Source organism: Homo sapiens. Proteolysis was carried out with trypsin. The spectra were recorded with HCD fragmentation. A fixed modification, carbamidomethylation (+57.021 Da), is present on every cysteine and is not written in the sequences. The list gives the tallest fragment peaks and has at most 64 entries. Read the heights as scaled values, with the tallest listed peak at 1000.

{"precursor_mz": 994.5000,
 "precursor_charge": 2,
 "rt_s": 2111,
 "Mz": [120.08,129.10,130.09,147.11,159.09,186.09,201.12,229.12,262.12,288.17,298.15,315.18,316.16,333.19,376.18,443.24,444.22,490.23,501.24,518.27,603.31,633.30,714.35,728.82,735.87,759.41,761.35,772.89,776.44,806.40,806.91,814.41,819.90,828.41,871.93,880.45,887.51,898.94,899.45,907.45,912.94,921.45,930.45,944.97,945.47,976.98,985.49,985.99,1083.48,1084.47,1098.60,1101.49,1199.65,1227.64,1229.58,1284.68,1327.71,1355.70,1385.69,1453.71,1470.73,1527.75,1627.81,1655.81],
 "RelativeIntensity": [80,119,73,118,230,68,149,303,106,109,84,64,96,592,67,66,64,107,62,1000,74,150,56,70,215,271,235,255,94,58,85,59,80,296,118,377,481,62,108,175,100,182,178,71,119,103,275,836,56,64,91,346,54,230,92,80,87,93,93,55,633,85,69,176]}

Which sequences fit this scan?
1. VEFNIRKPNEGADGQWK | secure, 99%

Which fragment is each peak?
120.08  Imm-F
129.10  y1-H2O
130.09  y1-NH3
147.11  y1
159.09  Imm-W
186.09  int(GQ)
201.12  a2
229.12  b2
262.12  int(FN)
315.18  y2-H2O
316.16  y2-NH3
333.19  y2
376.18  b3
443.24  y3-H2O
444.22  y3-NH3
490.23  b4
501.24  y4-NH3
518.27  y4
603.31  b5
633.30  y5
735.87  b13(2+)
759.41  b6
761.35  y7
806.91  y14(2+)
819.90  b15-NH3(2+)
828.41  b15(2+)
871.93  y15-NH3(2+)
880.45  y15(2+)
887.51  b7
912.94  b16-NH3(2+)
921.45  b16(2+)
944.97  y16(2+)
945.47  y16(2+) isotope
985.49  precursor-H2O(2+)
985.99  precursor-NH3(2+)
1083.48  y10-H2O
1084.47  y10-NH3
1098.60  b9
1101.49  y10
1199.65  a10
1227.64  b10
1229.58  y11
1284.68  b11
1327.71  a12
1355.70  b12
1385.69  y12
1453.71  b13-NH3
1470.73  b13
1527.75  b14
1627.81  a15
1655.81  b15

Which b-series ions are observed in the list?
b2, b3, b4, b5, b6, b7, b9, b10, b11, b12, b13, b14, b15 and b16.

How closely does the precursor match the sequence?
Calculated m/z: 994.5029; error: -2.9 ppm.

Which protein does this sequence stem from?
SERPINE1 mRNA-binding protein 1 (SERBP1, Q8NC51), residues 304 to 320.